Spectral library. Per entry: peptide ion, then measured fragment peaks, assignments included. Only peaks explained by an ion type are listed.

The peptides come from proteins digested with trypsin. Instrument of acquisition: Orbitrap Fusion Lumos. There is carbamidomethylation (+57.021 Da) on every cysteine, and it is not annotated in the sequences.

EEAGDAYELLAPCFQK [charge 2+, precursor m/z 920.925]
102.055 = 27 "a1",
120.081 = 27 "imm F",
129.066 = 28 "int(AG)",
129.102 = 26 "y1-H2O",
136.076 = 101 "imm Y",
201.088 = 28 "int(EA)",
207.112 = 26 "int(AY-CO)",
230.095 = 28 "int(PC-CO)",
231.097 = 87 "a2",
235.107 = 35 "int(AY)",
241.081 = 77 "b2-H2O",
244.092 = 169 "int(AGD)",
257.160 = 35 "y2-H2O",
258.089 = 269 "int(PC)",
265.116 = 44 "int(YE-CO)",
275.170 = 50 "y2",
276.134 = 39 "int(FQ)",
293.112 = 101 "int(YE)",
312.118 = 110 "b3-H2O",
315.128 = 56 "int(AGDA)",
329.126 = 78 "int(APC)",
364.149 = 47 "int(AYE)",
369.140 = 40 "b4-H2O",
373.137 = 28 "int(EAGD)",
405.159 = 103 "int(PCF)",
422.239 = 149 "y3",
436.160 = 25 "int(CFQ)",
476.196 = 24 "int(APCF)",
484.166 = 187 "b5-H2O",
533.216 = 139 "int(PCFQ)",
555.203 = 123 "b6-H2O",
573.212 = 35 "b6",
582.269 = 106 "y4",
662.297 = 55 "y5-NH3",
679.322 = 999 "y5",
750.359 = 391 "y6",
863.443 = 158 "y7",
976.526 = 118 "y8",
1087.560 = 30 "y9-H2O",
1105.568 = 122 "y9",
1268.637 = 84 "y10",
1339.667 = 29 "y11"
Posterior probability: 0.99

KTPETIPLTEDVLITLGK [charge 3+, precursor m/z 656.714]
102.054 = 60 "imm E",
129.102 = 318 "y1-H2O",
147.113 = 92 "y1",
183.149 = 283 "int(IP-CO)",
186.123 = 56 "y2-H2O",
187.107 = 53 "y2-NH3",
187.144 = 72 "int(TI-CO)",
203.102 = 70 "int(ET-CO)",
204.134 = 345 "y2",
211.143 = 164 "int(IP)",
215.138 = 73 "int(TI)",
227.102 = 116 "int(PE)",
230.148 = 56 "b2",
231.096 = 94 "int(ET)",
294.180 = 117 "int(TIP-H2O)",
310.139 = 131 "int(TPE-H2O)",
310.212 = 68 "int(LIT-H2O)",
312.191 = 100 "int(TIP)",
317.217 = 246 "y3",
328.149 = 243 "int(TPE)",
328.186 = 50 "int(DVL)",
328.223 = 62 "int(LIT)",
346.123 = 117 "int(TED)",
418.265 = 608 "y4",
441.233 = 400 "int(PETI)",
531.350 = 485 "y5",
539.281 = 137 "b5-H2O",
540.269 = 88 "b5-NH3",
556.258 = 247 "int(PLTED)",
640.876 = 104 "y12-H2O++",
642.383 = 98 "a6",
644.433 = 642 "y6",
652.361 = 621 "b6-H2O",
670.375 = 999 "b6",
743.500 = 261 "y7",
750.397 = 51 "b7-NH3",
767.431 = 93 "b7",
858.526 = 479 "y8",
880.513 = 326 "b8",
963.548 = 160 "b9-H2O",
981.554 = 93 "b9",
987.570 = 351 "y9",
1088.618 = 573 "y10",
1201.705 = 85 "y11",
1225.625 = 226 "b11",
1280.750 = 142 "y12-H2O",
1298.754 = 247 "y12",
1306.682 = 82 "b12-H2O"
Posterior probability: 0.99

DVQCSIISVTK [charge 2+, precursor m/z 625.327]
101.071 = 198 "imm Q",
129.102 = 86 "y1-H2O",
147.113 = 107 "y1",
187.107 = 999 "a2",
215.102 = 227 "b2",
248.160 = 255 "y2",
343.162 = 123 "b3",
347.229 = 97 "y3",
361.152 = 75 "int(CSI)",
434.260 = 461 "y4",
547.344 = 342 "y5",
660.430 = 153 "y6",
747.460 = 401 "y7",
907.491 = 556 "y8",
1017.539 = 440 "y9-H2O",
1018.522 = 210 "y9-NH3",
1035.552 = 201 "y9"
Posterior probability: 0.99

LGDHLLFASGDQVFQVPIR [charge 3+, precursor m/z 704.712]
101.070 = 82 "imm Q",
110.071 = 84 "imm H",
120.081 = 182 "imm F",
145.061 = 39 "int(SG)",
173.056 = 46 "int(GD)",
175.119 = 98 "y1",
244.091 = 70 "int(DQ)",
260.087 = 54 "int(SGD)",
276.135 = 53 "int(FQ)",
368.229 = 132 "y3-NH3",
385.255 = 425 "y3",
423.196 = 75 "b4",
484.325 = 248 "y4",
508.287 = 55 "a5",
536.285 = 128 "b5",
563.791 = 34 "b11++",
595.359 = 36 "y5-NH3",
612.382 = 335 "y5",
649.357 = 203 "b6",
677.354 = 111 "b13++",
759.449 = 999 "y6",
796.435 = 160 "b7",
858.523 = 264 "y7",
867.471 = 265 "b8",
969.549 = 54 "y8-NH3",
986.572 = 52 "y8",
1126.552 = 126 "b11",
1254.617 = 104 "b12"
Posterior probability: 0.99